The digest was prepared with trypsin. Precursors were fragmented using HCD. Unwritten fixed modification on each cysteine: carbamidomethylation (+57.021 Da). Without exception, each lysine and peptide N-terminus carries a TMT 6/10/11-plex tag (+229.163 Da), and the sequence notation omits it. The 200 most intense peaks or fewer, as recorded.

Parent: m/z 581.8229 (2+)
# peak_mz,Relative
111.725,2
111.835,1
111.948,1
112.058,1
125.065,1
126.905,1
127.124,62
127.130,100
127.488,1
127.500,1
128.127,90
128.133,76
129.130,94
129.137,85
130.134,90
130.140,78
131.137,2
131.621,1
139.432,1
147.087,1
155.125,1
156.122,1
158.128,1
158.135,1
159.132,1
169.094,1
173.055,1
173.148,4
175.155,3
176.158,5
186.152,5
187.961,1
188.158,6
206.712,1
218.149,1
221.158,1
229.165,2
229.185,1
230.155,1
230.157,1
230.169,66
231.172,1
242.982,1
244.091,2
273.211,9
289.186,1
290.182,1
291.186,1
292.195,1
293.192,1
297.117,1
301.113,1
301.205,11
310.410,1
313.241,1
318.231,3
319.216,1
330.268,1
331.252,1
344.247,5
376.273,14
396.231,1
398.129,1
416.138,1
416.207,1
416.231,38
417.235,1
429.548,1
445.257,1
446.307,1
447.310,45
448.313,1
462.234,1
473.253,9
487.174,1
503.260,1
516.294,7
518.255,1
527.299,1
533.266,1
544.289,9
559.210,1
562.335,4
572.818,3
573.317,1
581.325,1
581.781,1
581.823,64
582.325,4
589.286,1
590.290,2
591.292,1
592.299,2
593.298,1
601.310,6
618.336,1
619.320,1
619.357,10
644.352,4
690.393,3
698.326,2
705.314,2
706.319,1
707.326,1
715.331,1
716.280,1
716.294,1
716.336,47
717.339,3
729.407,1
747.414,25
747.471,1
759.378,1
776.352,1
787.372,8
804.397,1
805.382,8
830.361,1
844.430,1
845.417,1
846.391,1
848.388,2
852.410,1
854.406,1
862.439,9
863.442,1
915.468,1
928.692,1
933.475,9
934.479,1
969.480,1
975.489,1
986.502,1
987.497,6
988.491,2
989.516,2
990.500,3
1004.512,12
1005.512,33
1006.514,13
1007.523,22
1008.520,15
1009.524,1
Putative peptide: ADGAGDAK - 99%
Elemental formula: C43[13C]8H85N11[15N]2O17 | Error: -7.1 ppm | Share of listed intensity explained: 82% | Neutral mass: 1161.631 Da | Order taken from the database: none
Ion assignments:
y1 376.273
y2 447.310
y3 562.335
y4 619.357
y5 690.393
y6 747.414
y7 862.439
b1 301.205
b2 416.231
b3 473.253
b4 544.289
b5 601.310
b6 716.336
b7 787.372
y6-H2O 729.407
y7-H2O 844.430
y7-NH3 845.417
b6-H2O 698.326
a1 273.211
a3 445.257
a4 516.294
a5 573.317
a7 759.378
precursor-H2O^2+ 572.818
precursor^2+ 581.823
DG internal 173.055
DGA internal 244.091
DGAG internal 301.113
tag ion 230.169
tag reporter 127.124
tag reporter 127.130
tag reporter 128.127
tag reporter 128.133
tag reporter 129.130
tag reporter 129.137
tag reporter 130.134
tag reporter 130.140
tag reporter 131.137
tag ion M+1 231.172
b2 M+1 417.235
y2 M+1 448.313
precursor^2+ M+1 582.325
b6 M+1 717.339
y7 M+1 863.442